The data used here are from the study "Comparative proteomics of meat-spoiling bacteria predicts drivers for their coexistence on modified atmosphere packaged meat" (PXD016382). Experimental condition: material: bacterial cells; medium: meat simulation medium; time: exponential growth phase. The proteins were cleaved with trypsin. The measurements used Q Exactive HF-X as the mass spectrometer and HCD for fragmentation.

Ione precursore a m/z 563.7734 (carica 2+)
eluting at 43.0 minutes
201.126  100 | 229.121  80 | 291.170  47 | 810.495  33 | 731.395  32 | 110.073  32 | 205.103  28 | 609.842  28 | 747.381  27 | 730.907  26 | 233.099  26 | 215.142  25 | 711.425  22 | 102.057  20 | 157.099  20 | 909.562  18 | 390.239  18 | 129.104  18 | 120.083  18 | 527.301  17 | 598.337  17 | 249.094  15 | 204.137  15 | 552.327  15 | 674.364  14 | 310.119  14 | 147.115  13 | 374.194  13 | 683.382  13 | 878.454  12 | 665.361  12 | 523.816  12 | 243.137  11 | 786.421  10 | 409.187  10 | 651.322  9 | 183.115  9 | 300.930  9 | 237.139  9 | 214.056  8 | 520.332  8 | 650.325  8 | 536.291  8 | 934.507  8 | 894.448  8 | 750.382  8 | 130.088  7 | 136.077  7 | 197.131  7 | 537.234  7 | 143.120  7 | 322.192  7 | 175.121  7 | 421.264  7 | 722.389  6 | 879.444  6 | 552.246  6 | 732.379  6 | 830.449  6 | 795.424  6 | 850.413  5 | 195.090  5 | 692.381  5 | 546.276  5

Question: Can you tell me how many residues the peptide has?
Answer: Number of residues: 10.

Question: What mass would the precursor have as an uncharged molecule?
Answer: Using (m/z − 1.00728) × 2, the mass is 1125.532 Da.

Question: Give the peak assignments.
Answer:
  147.12 y1
  650.33 y6
  747.38 y7
  374.19 y7^2+
  894.45 y8
  233.10 b2
  129.10 y1-H2O
  130.09 y1-NH3
  683.38 y7-CH4SO
  830.45 y8-CH4SO
  205.10 a2
  102.06 imm E
  120.08 imm F

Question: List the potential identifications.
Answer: TMFPLGGM[Oxidation]EK (0.99)

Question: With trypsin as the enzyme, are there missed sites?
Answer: No missed cleavages.